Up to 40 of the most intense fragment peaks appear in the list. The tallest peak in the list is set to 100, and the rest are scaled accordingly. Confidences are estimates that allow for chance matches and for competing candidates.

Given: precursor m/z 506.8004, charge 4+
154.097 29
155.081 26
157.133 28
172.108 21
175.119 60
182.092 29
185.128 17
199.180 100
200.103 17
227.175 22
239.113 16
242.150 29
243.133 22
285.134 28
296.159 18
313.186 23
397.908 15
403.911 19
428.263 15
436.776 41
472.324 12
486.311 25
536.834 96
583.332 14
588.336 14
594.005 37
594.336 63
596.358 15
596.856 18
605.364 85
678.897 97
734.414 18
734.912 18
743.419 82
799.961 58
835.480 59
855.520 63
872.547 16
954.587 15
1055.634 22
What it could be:
1. ILQALEFHTVPFRLLAR	confident
Monoisotopic mass: 2023.1731 Da
Precursor error: -0.3 ppm
Matched intensity: 83%
Bond coverage: 11 of 16
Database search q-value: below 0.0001
Protein: Galectin-3-binding protein (LGALS3BP, A0A3Q2I8H8)
Organism: Equus caballus
Order not fixed by the main ion series: P11-R13, L14-A16
Peak identities:
m/z 175.119: y1
m/z 472.324: y4
m/z 872.547: y7
m/z 436.776: y7++
m/z 486.311: y8++
m/z 536.834: y9++
m/z 605.364: y10++
m/z 403.911: y10+++
m/z 678.897: y11++
m/z 743.419: y12++
m/z 799.961: y13++
m/z 835.480: y14++
m/z 227.175: b2
m/z 855.520: y7-NH3
m/z 428.263: y7-NH3++
m/z 954.587: y8-NH3
m/z 1055.634: y9-NH3
m/z 596.358: y10-H2O++
m/z 596.856: y10-NH3++
m/z 734.414: y12-H2O++
m/z 734.912: y12-NH3++
m/z 199.180: a2
m/z 157.133: int(AL-CO)
m/z 172.108: int(QA-CO)
m/z 185.128: int(AL)
m/z 200.103: int(QA)
m/z 239.113: int(HT)
m/z 242.150: int(LQ)
m/z 243.133: int(LE)
m/z 285.134: int(FH)
m/z 313.186: int(LQA)

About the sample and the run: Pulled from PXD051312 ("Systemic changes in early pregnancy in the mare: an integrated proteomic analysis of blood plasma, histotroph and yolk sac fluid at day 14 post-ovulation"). Organism of origin: Equus caballus. The peptides result from digestion with trypsin. Peptide fragmentation: HCD.